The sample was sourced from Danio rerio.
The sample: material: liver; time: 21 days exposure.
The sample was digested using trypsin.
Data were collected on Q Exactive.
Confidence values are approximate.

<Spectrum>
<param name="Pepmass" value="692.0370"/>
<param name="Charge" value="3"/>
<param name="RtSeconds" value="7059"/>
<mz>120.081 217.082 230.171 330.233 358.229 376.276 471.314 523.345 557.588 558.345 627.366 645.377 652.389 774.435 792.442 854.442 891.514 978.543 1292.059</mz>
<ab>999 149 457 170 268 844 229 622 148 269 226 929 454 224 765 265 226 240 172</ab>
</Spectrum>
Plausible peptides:
- (tmt)-QISSFVSEISDEFK(tmt) (99%)
PTMs: a TMT 6/10/11-plex tag on the N-terminus and a TMT 6/10/11-plex tag on K14; Precursor mass error: -6.9 ppm; Intensity explained: 96%; Backbone bonds with an ion: 11 of 13; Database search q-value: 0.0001; Species: Danio rerio; Measured neutral mass: 2073.089 Da; Residues the ladder does not order: E8-I9, S10-D11
Annotation:
imm. F: 120.08
internal SE: 217.08
cleaved tag: 230.17
a1: 330.23
b1: 358.23
y1: 376.28
b2: 471.31
y2: 523.35
b3: 558.35
b4-H2O: 627.37
b4: 645.38
y3: 652.39
b5-H2O: 774.44
b5: 792.44
y5: 854.44
b6: 891.51
b7: 978.54